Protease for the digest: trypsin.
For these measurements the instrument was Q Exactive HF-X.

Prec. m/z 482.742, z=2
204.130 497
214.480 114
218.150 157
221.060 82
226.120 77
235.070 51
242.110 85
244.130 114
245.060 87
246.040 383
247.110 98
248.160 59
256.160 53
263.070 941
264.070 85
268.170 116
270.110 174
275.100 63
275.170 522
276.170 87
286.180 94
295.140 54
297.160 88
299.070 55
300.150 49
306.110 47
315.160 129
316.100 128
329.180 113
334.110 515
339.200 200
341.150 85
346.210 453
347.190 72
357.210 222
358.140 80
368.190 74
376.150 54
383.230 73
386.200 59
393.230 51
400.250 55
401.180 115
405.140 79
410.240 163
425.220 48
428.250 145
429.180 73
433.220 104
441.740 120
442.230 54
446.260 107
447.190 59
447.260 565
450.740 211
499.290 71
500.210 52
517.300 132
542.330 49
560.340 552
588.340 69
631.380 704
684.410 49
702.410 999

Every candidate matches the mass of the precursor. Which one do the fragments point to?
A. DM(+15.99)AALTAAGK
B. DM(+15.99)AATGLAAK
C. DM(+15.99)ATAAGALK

DM(+15.99)AALTAAGK, listed as A. Number of matched b and y ions: 9 for A, 7 for B and 4 for C.

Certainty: 0.99
Assignments:
702.41 → y_8
263.07 → b_2
631.38 → y_7
447.26 → y_5
560.34 → y_6
275.17 → y_3
334.11 → b_3
346.21 → y_4
450.74 → p-CH4SO++
270.11 → b_3-CH4SO
316.10 → b_3-H2O
244.13 → TAA internal
329.18 → y_4-NH3
245.06 → b_2-H2O
405.14 → b_4
226.12 → TAA-H2O internal
500.21 → b_5-H2O
235.07 → a_2
542.33 → y_6-H2O
684.41 → y_8-H2O
306.11 → a_3